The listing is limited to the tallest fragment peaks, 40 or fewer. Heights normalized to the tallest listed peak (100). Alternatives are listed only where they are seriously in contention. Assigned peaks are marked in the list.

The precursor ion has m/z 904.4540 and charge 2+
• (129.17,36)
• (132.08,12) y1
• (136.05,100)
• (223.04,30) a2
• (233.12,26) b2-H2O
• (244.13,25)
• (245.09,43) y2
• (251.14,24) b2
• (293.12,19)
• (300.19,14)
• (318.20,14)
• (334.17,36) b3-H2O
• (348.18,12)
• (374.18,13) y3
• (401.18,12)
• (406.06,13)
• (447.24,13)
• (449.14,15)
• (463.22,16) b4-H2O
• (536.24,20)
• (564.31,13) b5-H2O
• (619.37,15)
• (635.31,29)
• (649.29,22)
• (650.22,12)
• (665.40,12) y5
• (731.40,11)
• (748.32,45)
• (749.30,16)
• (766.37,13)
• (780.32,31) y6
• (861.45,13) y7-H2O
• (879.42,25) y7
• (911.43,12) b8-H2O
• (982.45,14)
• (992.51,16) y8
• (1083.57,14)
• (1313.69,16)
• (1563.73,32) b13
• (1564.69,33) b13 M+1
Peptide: YSTETSFLVDKYEIL
Match confidence: secure
PTMs: none
Molecular formula: C84H126N16O28
Theoretical neutral mass: 1806.8927 Da
Neutral mass: 1806.893 Da

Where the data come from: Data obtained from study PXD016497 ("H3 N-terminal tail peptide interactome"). Organism of origin: Xenopus laevis. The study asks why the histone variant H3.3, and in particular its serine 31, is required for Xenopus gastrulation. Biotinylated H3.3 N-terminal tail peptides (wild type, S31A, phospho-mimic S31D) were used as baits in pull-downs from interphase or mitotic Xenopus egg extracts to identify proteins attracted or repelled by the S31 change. The sample: material: egg extract; extract: biotinylated H3.3 N-terminal tail peptide pull-down, streptavidin beads. Enzyme used for proteolysis: trypsin. Fragment spectra were generated by HCD and measured on Orbitrap Fusion. Fragment m/z values are accurate only to about 0.5.